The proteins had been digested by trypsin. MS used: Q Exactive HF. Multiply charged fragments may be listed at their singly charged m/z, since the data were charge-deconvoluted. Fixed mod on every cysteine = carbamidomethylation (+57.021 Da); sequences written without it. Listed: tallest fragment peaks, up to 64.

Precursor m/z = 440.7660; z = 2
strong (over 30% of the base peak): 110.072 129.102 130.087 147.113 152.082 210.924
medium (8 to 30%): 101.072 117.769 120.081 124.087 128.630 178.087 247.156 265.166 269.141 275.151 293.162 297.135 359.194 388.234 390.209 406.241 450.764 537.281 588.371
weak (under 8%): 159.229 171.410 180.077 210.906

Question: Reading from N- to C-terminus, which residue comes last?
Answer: Lysine (K)

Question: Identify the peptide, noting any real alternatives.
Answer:
1. [Acetyl]-HLIVQTK | 85%

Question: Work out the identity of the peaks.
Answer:
- 147.113: y1
- 588.371: y5
- 180.077: b1
- 293.162: b2
- 406.241: b3
- 129.102: y1-H2O
- 130.087: y1-NH3
- 359.194: y3-NH3
- 275.151: b2-H2O
- 388.234: b3-H2O
- 152.082: a1
- 265.166: a2
- 101.072: immonium Q
- 110.072: immonium H

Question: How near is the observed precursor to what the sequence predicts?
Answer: The theoretical value, m/z 440.7662, yields a relative error of -0.4 ppm.